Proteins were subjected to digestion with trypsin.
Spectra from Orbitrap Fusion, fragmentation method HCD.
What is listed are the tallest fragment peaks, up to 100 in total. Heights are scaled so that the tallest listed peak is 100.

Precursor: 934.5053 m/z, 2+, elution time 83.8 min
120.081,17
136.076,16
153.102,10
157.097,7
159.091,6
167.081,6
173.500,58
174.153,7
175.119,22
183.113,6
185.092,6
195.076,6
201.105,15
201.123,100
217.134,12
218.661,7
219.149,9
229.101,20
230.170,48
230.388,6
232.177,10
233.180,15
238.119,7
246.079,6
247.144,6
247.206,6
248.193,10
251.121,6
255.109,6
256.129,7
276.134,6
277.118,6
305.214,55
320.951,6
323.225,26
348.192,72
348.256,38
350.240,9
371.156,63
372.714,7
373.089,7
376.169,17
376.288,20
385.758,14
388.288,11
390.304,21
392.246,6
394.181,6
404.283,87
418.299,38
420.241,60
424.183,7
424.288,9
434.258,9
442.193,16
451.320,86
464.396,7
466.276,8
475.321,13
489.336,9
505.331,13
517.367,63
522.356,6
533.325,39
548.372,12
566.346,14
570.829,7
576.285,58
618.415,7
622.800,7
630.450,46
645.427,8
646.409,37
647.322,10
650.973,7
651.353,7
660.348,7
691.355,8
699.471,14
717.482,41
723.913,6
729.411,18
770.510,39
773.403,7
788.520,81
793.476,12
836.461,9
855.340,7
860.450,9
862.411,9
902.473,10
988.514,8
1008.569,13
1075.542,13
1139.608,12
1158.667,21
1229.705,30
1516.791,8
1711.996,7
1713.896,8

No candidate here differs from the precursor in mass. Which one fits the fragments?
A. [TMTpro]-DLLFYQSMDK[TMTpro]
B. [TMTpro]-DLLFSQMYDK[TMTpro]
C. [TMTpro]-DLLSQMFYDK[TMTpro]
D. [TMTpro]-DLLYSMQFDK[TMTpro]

The peptide is [TMTpro]-DLLFSQMYDK[TMTpro] (B).

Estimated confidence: 99%
Peak assignments: immonium F 120.081, immonium Y 136.076, whole tag 305.214, a1 392.246, b1 420.241, y1 451.320, a2 505.331, b2 533.325, y2 566.346, a3 618.415, b3 646.409, y3 729.411, b4 793.476, y4 860.450, y5 988.514, b6 1008.569, y6 1075.542, b7 1139.608